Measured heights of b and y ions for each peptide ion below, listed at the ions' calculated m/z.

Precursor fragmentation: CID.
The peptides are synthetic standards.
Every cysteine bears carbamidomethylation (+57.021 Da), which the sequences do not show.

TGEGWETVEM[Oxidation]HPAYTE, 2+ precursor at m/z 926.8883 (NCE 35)
288.119;2% "b(3)"
345.140;5% "b(4)"
412.171;3% "y(3)"
483.209;2% "y(4)"
497.203;2% "y(8) 2+"
531.220;9% "b(5)"
546.737;1% "y(9) 2+"
580.261;21% "y(5)"
597.261;3% "y(10) 2+"
637.261;14% "b(11) 2+"
660.262;19% "b(6)"
685.788;3% "b(12) 2+"
717.320;21% "y(6)"
721.306;9% "b(13) 2+"
754.822;4% "y(12) 2+"
761.310;21% "b(7)"
783.332;13% "y(13) 2+"
802.838;49% "b(14) 2+"
853.362;100% "b(15) 2+"
860.378;33% "b(8)"
864.356;23% "y(7)"
876.365;13% "y(15) 2+"
989.421;10% "b(9)"
993.398;56% "y(8)"
1092.467;27% "y(9)"
1136.456;8% "b(10)"
1193.514;58% "y(10)"
1273.515;18% "b(11)"
1322.557;29% "y(11)"
1370.568;2% "b(12)"
1441.605;9% "b(13)"
1508.636;3% "y(12)"
1565.658;6% "y(13)"
1604.669;3% "b(14)"

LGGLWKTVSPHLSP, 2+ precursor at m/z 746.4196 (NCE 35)
527.298;3% "b(5)"
550.298;5% "y(5)"
588.830;23% "b(11) 2+"
632.856;1% "y(11) 2+"
637.330;4% "y(6)"
645.372;27% "b(12) 2+"
655.393;2% "b(6)"
688.888;100% "b(13) 2+"
736.399;1% "y(7)"
837.446;4% "y(8)"
855.509;6% "b(8)"
942.541;10% "b(9)"
965.541;3% "y(9)"
1151.621;2% "y(10)"
1176.652;3% "b(11)"
1289.736;2% "b(12)"
1376.769;2% "b(13)"

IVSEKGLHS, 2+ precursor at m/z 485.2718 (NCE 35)
213.160;28% "b(2)"
243.109;6% "y(2)"
279.168;2% "b(5) 2+"
300.192;4% "b(3)"
335.680;4% "y(6) 2+"
356.193;3% "y(3)"
364.221;2% "b(7) 2+"
379.196;59% "y(7) 2+"
413.214;14% "y(4)"
429.234;71% "b(4)"
432.751;50% "b(8) 2+"
541.309;12% "y(5)"
557.329;7% "b(5)"
614.351;1% "b(6)"
670.352;13% "y(6)"
727.435;13% "b(7)"
757.384;100% "y(7)"
856.452;5% "y(8)"